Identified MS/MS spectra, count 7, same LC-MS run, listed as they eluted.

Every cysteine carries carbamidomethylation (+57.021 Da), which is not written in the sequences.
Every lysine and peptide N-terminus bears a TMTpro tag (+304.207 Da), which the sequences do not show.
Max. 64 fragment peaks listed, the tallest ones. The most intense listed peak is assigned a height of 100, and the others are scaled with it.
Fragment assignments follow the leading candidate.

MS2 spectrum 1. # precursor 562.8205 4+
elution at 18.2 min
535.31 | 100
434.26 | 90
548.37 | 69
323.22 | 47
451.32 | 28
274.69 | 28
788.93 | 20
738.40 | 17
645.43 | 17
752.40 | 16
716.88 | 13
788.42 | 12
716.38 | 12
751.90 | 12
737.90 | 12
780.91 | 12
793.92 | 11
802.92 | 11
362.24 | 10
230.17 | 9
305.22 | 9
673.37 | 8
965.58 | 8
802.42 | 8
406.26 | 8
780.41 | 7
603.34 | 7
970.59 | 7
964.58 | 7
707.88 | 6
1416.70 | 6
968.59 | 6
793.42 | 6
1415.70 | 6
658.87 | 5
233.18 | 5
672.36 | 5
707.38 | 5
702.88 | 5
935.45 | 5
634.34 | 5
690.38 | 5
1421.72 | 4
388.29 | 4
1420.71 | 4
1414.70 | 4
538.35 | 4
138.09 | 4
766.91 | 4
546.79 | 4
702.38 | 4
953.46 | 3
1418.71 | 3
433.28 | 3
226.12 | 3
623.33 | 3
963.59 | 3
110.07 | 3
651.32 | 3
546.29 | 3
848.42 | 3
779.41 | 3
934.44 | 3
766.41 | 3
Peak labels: [(451.32, "y1+ +K"), (548.37, "y2+ +P"), (274.69, "y2++"), (645.43, "y3+ +P"), (323.22, "y3++"), (362.24, "b1+ +G"), (603.34, "b4+ +PSG"), (690.38, "b5+ +S"), (546.29, "b9++"), (623.33, "b11++ +PG"), (716.38, "b13++ +VS"), (751.90, "b14++ +A"), (802.42, "b15++ +T"), (672.36, "b5-H2O+"), (707.38, "b13-H2O++"), (793.42, "b15-H2O++"), (793.92, "b15-NH3++"), (305.22, "whole tag"), (546.79, "b9++ isotope"), (707.88, "b13-H2O++ isotope"), (716.88, "b13++ isotope"), (752.40, "b14++ isotope"), (802.92, "b15++ isotope")]
Top hit: GPSGSASSRPGVSATPPK [confident]
Precursor error: +2.7 ppm | Matched intensity: 44% | Bonds covered: 10 of 17

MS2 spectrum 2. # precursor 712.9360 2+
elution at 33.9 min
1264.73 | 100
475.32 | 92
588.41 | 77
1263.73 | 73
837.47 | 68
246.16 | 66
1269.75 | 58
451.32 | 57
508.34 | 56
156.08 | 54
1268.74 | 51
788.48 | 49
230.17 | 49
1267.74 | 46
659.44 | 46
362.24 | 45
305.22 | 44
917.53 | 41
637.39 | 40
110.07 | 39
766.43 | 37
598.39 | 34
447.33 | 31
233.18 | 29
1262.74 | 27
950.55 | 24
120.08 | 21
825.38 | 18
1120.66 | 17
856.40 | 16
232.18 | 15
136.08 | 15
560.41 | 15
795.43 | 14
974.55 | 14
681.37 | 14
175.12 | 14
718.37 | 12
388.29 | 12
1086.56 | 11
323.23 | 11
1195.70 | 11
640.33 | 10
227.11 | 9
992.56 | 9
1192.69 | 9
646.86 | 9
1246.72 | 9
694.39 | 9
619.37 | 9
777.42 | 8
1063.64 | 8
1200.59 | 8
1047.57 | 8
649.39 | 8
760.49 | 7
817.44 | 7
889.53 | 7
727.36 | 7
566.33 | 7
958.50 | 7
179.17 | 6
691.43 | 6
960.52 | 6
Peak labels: [(451.32, "y1+ +K"), (508.34, "y2+ +G"), (637.39, "y3+ +E"), (766.43, "y4+ +E"), (837.47, "y5+ +A"), (950.55, "y6+ +I"), (1063.64, "y7+ +L"), (362.24, "b1+ +G"), (475.32, "b2+ +L"), (588.41, "b3+ +I"), (659.44, "b4+ +A"), (788.48, "b5+ +E"), (917.53, "b6+ +E"), (974.55, "b7+ +G"), (619.37, "y3-H2O+"), (447.33, "a2+"), (560.41, "a3+"), (760.49, "a5+"), (889.53, "a6+"), (305.22, "whole tag")]
Top hit: GLIAEEGK [confident]
Precursor error: +3.0 ppm | Matched intensity: 44% | Bonds covered: 7 of 7

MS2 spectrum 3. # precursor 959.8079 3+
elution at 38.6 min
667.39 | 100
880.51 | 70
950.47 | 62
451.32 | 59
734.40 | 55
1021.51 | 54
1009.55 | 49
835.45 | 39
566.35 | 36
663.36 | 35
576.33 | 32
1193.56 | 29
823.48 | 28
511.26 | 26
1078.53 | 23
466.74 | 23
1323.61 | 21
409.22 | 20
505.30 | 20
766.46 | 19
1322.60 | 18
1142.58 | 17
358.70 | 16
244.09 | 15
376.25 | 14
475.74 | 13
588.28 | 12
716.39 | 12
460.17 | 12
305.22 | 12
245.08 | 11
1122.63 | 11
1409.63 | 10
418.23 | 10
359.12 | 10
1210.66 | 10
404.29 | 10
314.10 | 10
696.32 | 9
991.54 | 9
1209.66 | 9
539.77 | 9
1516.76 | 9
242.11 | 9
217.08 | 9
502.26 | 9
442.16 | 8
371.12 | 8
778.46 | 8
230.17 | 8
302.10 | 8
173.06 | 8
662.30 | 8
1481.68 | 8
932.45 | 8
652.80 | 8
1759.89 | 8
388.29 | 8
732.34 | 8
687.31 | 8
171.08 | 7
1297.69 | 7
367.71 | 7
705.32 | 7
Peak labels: [(451.32, "y1+ +K"), (566.35, "y2+ +D"), (667.39, "y3+ +T"), (766.46, "y4+ +V"), (823.48, "y5+ +G"), (880.51, "y6+ +G"), (1009.55, "y7+ +E"), (1122.63, "y8+ +I"), (1209.66, "y9+ +S"), (376.25, "b1+ +A"), (505.30, "b2+ +E"), (576.33, "b3+ +A"), (663.36, "b4+ +S"), (734.40, "b5+ +A"), (835.45, "b6+ +T"), (950.47, "b7+ +D"), (1021.51, "b8+ +A"), (1078.53, "b9+ +G"), (1193.56, "b10+ +D"), (1322.60, "b11+ +E"), (1409.63, "b12+ +S"), (991.54, "y7-H2O+"), (716.39, "b5-H2O+"), (173.06, "internal GD"), (217.08, "internal TD"), (244.09, "internal DAG"), (245.08, "internal DE"), (302.10, "internal GDE"), (359.12, "internal DAGD"), (305.22, "whole tag"), (1210.66, "y9+ isotope"), (1323.61, "b11+ isotope")]
Top hit: AEASATDAGDESATSSIEGGVTDK [confident]
Precursor error: -0.1 ppm | Matched intensity: 73% | Bonds covered: 21 of 23

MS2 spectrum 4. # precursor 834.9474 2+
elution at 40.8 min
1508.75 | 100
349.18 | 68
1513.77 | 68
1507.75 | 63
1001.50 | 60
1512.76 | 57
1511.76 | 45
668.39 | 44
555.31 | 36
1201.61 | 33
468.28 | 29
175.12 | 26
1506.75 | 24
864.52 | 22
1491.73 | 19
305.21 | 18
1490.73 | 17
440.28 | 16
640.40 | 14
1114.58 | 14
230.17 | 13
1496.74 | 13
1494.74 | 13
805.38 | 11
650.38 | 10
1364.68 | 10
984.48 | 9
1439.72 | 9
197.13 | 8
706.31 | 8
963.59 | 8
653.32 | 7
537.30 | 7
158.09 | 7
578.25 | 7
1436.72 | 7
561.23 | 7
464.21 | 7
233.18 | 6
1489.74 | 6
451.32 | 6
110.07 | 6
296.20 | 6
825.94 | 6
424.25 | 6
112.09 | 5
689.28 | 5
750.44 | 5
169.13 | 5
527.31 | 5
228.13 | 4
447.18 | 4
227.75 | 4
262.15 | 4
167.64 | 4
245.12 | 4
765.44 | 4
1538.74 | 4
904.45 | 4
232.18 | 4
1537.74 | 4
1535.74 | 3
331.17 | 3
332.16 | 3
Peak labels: [(175.12, "y1+ +R"), (262.15, "y2+ +S"), (349.18, "y3+ +S"), (464.21, "y4+ +D"), (578.25, "y5+ +N"), (706.31, "y6+ +Q"), (805.38, "y7+ +V"), (904.45, "y8+ +V"), (1001.50, "y9+ +P"), (1114.58, "y10+ +L"), (1201.61, "y11+ +S"), (468.28, "b1+ +Y"), (555.31, "b2+ +S"), (668.39, "b3+ +L"), (765.44, "b4+ +P"), (864.52, "b5+ +V"), (963.59, "b6+ +V"), (158.09, "y1-NH3+"), (245.12, "y2-NH3+"), (331.17, "y3-H2O+"), (332.16, "y3-NH3+"), (447.18, "y4-NH3+"), (561.23, "y5-NH3+"), (689.28, "y6-NH3+"), (984.48, "y9-NH3+"), (537.30, "b2-H2O+"), (650.38, "b3-H2O+"), (440.28, "a1+"), (527.31, "a2+"), (640.40, "a3+"), (825.94, "parent-H2O++"), (169.13, "internal PV-CO"), (197.13, "internal PV"), (228.13, "internal VQ"), (296.20, "internal PVV"), (424.25, "internal PVVQ"), (653.32, "internal PVVQND"), (112.09, "Imm-R-NH3"), (305.21, "whole tag")]
Top hit: YSLPVVQNDSSR [confident]
Precursor error: -0.1 ppm | Matched intensity: 52% | Bonds covered: 11 of 11

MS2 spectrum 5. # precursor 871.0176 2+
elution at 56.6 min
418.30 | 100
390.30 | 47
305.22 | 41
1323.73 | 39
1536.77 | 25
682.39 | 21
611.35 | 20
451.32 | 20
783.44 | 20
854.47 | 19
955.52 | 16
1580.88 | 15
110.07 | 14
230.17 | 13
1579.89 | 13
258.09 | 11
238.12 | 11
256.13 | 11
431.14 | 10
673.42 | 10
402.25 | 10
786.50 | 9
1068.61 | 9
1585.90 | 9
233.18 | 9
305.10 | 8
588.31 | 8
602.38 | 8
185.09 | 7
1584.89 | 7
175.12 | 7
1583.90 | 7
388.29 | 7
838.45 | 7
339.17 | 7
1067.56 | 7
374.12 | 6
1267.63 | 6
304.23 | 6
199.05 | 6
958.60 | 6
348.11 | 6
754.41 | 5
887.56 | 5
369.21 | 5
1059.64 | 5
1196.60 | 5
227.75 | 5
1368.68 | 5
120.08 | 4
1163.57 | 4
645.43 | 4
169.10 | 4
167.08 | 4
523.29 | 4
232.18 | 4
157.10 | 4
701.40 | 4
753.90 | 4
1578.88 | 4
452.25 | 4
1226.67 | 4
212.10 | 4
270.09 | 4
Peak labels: [(451.32, "y1+ +K"), (611.35, "y2+ +C"), (682.39, "y3+ +A"), (783.44, "y4+ +T"), (854.47, "y5+ +A"), (955.52, "y6+ +T"), (1068.61, "y7+ +L"), (1226.67, "y9+ +SA"), (1323.73, "y10+ +P"), (418.30, "b1+ +L"), (602.38, "b3+ +PS"), (673.42, "b4+ +A"), (786.50, "b5+ +L"), (958.60, "b7+ +TA"), (1059.64, "b8+ +T"), (390.30, "a1+"), (645.43, "a4+"), (157.10, "internal PS-CO"), (167.08, "internal PS-H2O"), (185.09, "internal PS"), (238.12, "internal PSA-H2O"), (256.13, "internal PSA"), (369.21, "internal PSAL"), (305.22, "whole tag")]
Top hit: LPSALTATACK [confident]
Precursor error: +6.1 ppm | Matched intensity: 60% | Bonds covered: 10 of 10

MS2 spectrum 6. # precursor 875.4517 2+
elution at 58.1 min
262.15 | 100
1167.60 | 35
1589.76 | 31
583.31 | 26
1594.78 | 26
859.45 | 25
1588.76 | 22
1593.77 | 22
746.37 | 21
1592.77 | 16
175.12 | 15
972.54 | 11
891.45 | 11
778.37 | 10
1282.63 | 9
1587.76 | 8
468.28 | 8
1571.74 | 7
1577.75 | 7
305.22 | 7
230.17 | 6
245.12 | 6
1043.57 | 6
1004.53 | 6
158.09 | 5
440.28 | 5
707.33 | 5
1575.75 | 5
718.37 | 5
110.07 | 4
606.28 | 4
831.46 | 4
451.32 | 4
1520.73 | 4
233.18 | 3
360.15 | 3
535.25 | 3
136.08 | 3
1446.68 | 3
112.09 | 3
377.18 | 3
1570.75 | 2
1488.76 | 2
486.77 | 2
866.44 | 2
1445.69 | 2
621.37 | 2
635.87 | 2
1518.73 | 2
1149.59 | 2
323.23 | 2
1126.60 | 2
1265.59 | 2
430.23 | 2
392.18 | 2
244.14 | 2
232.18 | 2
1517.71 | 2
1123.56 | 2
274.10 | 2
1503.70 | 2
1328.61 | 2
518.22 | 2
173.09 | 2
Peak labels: [(175.12, "y1+ +R"), (262.15, "y2+ +S"), (377.18, "y3+ +D"), (535.25, "y5+ +SA"), (606.28, "y6+ +A"), (707.33, "y7+ +T"), (778.37, "y8+ +A"), (891.45, "y9+ +L"), (1004.53, "y10+ +I"), (1167.60, "y11+ +Y"), (1282.63, "y12+ +D"), (468.28, "b1+ +Y"), (583.31, "b2+ +D"), (746.37, "b3+ +Y"), (859.45, "b4+ +I"), (972.54, "b5+ +L"), (1043.57, "b6+ +A"), (1488.76, "b11+"), (158.09, "y1-NH3+"), (244.14, "y2-H2O+"), (245.12, "y2-NH3+"), (360.15, "y3-NH3+"), (518.22, "y5-NH3+"), (1149.59, "y11-H2O+"), (1265.59, "y12-NH3+"), (1126.60, "b7-H2O+"), (440.28, "a1+"), (718.37, "a3+"), (831.46, "a4+"), (866.44, "parent-H2O++"), (173.09, "internal AT"), (274.10, "internal SAD"), (392.18, "internal DYI"), (112.09, "Imm-R-NH3"), (136.08, "Imm-Y"), (305.22, "whole tag")]
Top hit: YDYILATASADSR [confident]
Precursor error: -1.0 ppm | Matched intensity: 65% | Bonds covered: 11 of 12

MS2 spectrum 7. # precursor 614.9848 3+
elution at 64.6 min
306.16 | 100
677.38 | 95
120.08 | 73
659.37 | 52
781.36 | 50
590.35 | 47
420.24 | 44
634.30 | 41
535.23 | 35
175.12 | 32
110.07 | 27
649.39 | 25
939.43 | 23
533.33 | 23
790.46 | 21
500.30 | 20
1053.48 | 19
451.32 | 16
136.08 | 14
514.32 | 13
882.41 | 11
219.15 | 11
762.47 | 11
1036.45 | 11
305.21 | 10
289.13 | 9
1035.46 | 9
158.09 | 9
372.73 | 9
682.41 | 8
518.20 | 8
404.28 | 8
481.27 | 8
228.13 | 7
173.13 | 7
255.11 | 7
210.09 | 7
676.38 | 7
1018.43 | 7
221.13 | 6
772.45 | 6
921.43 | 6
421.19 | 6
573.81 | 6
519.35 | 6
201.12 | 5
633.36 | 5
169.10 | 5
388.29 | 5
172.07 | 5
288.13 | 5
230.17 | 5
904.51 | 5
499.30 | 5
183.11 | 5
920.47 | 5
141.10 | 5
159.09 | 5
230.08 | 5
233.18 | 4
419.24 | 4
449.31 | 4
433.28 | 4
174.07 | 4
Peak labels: [(175.12, "y1+ +R"), (306.16, "y2+ +M"), (421.19, "y3+ +D"), (535.23, "y4+ +N"), (634.30, "y5+ +V"), (781.36, "y6+ +F"), (882.41, "y7+ +T"), (939.43, "y8+ +G"), (1053.48, "y9+ +N"), (420.24, "b1+ +D"), (533.33, "b2+ +L"), (590.35, "b3+ +G"), (677.38, "b4+ +S"), (790.46, "b5+ +L"), (904.51, "b6+ +N"), (158.09, "y1-NH3+"), (289.13, "y2-NH3+"), (518.20, "y4-NH3+"), (921.43, "y8-H2O+"), (1035.46, "y9-H2O+"), (1036.45, "y9-NH3+"), (659.37, "b4-H2O+"), (772.45, "b5-H2O+"), (649.39, "a4+"), (762.47, "a5+"), (172.07, "internal NG"), (173.13, "internal SL-CO"), (183.11, "internal SL-H2O"), (201.12, "internal SL"), (228.13, "internal LN"), (230.08, "internal ND"), (120.08, "Imm-F"), (305.21, "whole tag")]
Top hit: DLGSLNGTFVNDMR [confident]
Precursor error: +3.2 ppm | Matched intensity: 77% | Bonds covered: 13 of 13

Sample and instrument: Biological source: Homo sapiens. Conditions of this sample: material: cells. Peptides were generated by digestion with trypsin. The experiment used HCD for fragmentation.